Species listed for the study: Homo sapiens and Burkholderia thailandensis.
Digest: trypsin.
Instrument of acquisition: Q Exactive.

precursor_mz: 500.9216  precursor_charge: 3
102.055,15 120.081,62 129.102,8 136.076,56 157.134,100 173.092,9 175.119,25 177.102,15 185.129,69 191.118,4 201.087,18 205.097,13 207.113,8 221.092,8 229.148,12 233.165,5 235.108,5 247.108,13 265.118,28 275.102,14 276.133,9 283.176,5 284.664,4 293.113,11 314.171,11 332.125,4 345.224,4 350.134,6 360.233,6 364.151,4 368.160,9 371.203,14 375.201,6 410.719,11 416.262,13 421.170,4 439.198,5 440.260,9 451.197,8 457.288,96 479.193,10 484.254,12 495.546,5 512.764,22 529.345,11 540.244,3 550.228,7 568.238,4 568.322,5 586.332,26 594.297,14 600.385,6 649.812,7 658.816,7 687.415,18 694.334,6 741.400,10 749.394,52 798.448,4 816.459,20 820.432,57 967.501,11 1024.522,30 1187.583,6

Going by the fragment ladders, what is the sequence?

With m/z 500.9216 and charge 3+, the precursor has a neutral mass of 1499.743 Da.

y ladder, read from the C-terminal end, beginning with water plus a proton (19.018):
y1 175.119: +156.101 = R
y3 360.233: +185.114 = possibly G + K
y4 457.288: +97.055 = P
y5 586.332: +129.044 = E
y6 749.394: +163.062 = Y
y7 820.432: +71.038 = A
y8 967.501: +147.069 = F
y9 1024.522: +57.021 = G
y10 1187.583: +163.061 = Y
Remainder from the last y ion to MH+: 313.17 = a gap that this step does not resolve

Take a proton (1.007) as the start and read the b series from the N-terminus:
b2 185.129: +184.122 = possibly A + L/I
b3 314.171: +129.042 = E

From these steps alone: [184.122 Da]EYGFAYEP[185.114 Da]R.

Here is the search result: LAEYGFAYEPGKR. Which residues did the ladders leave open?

184.122 = LA (calculated 184.121)
185.114 = GK (calculated 185.116)
Its calculated mass is 1499.741 Da, and the precursor gives 1499.743.

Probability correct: 0.99
Interpreted peaks: 157.134 [a2] | 457.288 [y4] | 185.129 [b2] | 120.081 [F immonium] | 820.432 [y7] | 136.076 [Y immonium] | 749.394 [y6] | 1024.522 [y9] | 265.118 [internal-EY-28] | 586.332 [y5] | 175.119 [y1] | 512.764 [y9^2+] | 201.087 [internal-AE] | 177.102 [internal-GF-28] | 102.055 [E immonium] | 275.102 [internal-EY-18] | 594.297 [y10^2+] | 205.097 [internal-GF] | 484.254 [y8^2+] | 229.148 [y4^2+] | 314.171 [b3] | 967.501 [y8] | 293.113 [internal-EY] | 410.719 [y7^2+] | 276.133 [internal-GFA] | 173.092 [internal-AE-28] | 368.160 [internal-YGF] | 440.260 [y4-17] | 207.113 [internal-AY-28] | 221.092 [internal-YG] | 649.812 [y11-18^2+] | 658.816 [y11^2+] | 375.201 [y6^2+] | 360.233 [y3] | 694.334 [y12^2+] | 350.134 [internal-EYG] | 1187.583 [y10] | 235.108 [internal-AY] | 439.198 [internal-YGFA] | 568.322 [y5-18] | 283.176 [internal-PGK] | 284.664 [y5-18^2+] | 421.170 [internal-AEYG] | 364.151 [internal-AEY] | 332.125 [internal-EYG-18]